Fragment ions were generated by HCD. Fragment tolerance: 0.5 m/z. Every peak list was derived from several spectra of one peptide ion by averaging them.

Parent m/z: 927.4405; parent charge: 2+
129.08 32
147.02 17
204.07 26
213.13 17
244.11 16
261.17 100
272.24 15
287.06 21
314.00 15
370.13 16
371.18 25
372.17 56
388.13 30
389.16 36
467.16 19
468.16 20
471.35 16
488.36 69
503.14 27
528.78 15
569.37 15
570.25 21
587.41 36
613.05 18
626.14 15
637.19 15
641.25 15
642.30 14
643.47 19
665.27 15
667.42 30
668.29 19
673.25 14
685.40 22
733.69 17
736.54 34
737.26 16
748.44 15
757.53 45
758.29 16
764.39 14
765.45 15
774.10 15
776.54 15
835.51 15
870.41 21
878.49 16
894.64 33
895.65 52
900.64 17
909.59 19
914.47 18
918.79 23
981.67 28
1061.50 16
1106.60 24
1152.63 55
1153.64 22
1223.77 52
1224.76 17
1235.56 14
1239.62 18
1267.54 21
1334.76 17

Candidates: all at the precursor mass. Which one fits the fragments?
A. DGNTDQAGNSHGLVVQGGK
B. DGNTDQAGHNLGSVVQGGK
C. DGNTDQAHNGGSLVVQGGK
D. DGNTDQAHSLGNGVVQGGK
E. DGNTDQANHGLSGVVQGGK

A fits best. Matched b and y ions per candidate: 17 for A, 14 for B, 14 for C, 15 for D and 14 for E.

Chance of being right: 99%
Fragment assignments: y1 (147.02), y2 (204.07), y3 (261.17), y4 (389.16), y5 (488.36), y6 (587.41), y8 (757.53), y9 (894.64), y10 (981.67), y12 (1152.63), y13 (1223.77), b3 (287.06), b4 (388.13), b5 (503.14), b13 (1267.54), y1-H2O (129.08), y3-NH3 (244.11), y4-NH3 (372.17), y5-NH3 (471.35), y6-H2O (569.37), y6-NH3 (570.25), y14-NH3 (1334.76), b4-H2O (370.13), b7-NH3 (685.40), b4-NH3 or y4-H2O (371.18), y12 M+1 (1153.64), y13 M+1 (1224.76)